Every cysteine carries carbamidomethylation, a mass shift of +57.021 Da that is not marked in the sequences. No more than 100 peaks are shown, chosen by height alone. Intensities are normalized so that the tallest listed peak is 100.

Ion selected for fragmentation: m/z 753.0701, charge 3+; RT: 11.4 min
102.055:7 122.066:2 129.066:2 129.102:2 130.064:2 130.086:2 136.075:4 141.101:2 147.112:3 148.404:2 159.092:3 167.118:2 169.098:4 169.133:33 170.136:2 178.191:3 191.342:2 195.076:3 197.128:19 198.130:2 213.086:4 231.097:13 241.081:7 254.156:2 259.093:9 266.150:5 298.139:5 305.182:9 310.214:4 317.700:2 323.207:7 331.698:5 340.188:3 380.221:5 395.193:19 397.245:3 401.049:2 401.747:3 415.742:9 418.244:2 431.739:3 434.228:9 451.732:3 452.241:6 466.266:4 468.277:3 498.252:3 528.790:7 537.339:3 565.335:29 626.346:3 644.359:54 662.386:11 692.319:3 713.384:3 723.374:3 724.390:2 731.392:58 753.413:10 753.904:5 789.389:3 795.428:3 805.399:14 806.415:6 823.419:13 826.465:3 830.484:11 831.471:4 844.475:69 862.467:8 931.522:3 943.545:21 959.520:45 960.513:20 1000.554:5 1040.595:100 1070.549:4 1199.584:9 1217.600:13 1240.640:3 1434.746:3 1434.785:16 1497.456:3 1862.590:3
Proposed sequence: EEPPKELPPAEPVLSPLEGTK
Confidence: near certain
Elemental formula: C102H165N23O34
Error: -0.2 ppm
Share of listed intensity explained: 73%
Bonds covered: 10 of 20
Stretches of unproven order: P3-L7, P8-E11, P16-L17, G19-T20
Peaks accounted for: y1 (147.112); y3 (305.182); y4 (434.228); y6 (644.359); y7 (731.392); y8 (844.475); y9 (943.545); y10 (1040.595); y14 (1434.785); b2 (259.093); b7 (823.419); b11 (1217.600); y1-H2O (129.102); y1-NH3 (130.086); y6-H2O (626.346); y7-H2O (713.384); y8-H2O (826.465); b2-H2O (241.081); b6-H2O (692.319); b7-H2O (805.399); b8-H2O^2+ (451.732); b10-H2O (1070.549); b11-H2O (1199.584); a1 (102.055); a2 (231.097); a7 (795.428); internal PA-CO (141.101); internal PA (169.098); internal PV-CO (169.133); internal PV (197.128); internal PPA (266.150); internal PAE (298.139); internal PVL (310.214); internal PPK (323.207); internal ELP (340.188); internal PPAE (395.193); internal PVLS (397.245); internal PLEGT (498.252); internal PPKEL (565.335); internal PPKELP (662.386); internal PV-CO M+1 (170.136); internal PV M+1 (198.130)

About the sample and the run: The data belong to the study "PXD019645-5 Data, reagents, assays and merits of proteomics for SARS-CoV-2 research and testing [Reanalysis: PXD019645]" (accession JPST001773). The proteins had been digested by trypsin. What were the spectra measured on? Orbitrap Fusion Lumos.